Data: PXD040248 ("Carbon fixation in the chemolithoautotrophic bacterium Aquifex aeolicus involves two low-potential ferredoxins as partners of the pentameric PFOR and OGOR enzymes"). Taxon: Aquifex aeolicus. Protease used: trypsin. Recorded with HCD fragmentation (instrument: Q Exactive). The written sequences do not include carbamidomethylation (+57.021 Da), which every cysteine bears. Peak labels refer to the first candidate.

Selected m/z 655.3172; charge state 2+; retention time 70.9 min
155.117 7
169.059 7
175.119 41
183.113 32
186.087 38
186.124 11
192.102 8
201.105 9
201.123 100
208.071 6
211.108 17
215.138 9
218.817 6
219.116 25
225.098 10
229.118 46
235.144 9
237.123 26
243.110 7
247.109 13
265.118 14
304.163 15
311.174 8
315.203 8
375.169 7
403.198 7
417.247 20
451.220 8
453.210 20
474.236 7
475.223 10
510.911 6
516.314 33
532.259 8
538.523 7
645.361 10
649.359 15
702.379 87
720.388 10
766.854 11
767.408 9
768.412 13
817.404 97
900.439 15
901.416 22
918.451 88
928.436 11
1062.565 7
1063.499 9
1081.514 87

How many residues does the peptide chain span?
Residues: 11.

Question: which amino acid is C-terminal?
R, that is, arginine.

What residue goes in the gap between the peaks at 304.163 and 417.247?
With a residue mass of 113.084, leucine or isoleucine (L/I) matches the gap of 113.084.

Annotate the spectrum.
| m/z | ion |
|---|---|
| 175.119 | y1 +R |
| 304.163 | y2 +E |
| 417.247 | y3 +I |
| 516.314 | y4 +V |
| 645.361 | y5 +E |
| 702.379 | y6 +G |
| 817.404 | y7 +D |
| 918.451 | y8 +T |
| 1081.514 | y9 +Y |
| 229.118 | b2 +EV |
| 900.439 | y8-18 |
| 451.220 | y8-17^2+ |
| 1063.499 | y9-18 |
| 532.259 | y9-18^2+ |
| 211.108 | b2-18 |
| 475.223 | b4-18 |
| 201.123 | a2 |
| 237.123 | internal YT-28 |
| 247.109 | internal YT-18 |
| 265.118 | internal YT |

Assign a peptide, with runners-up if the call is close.
1) EVYTDGEVIER - very strong, 99%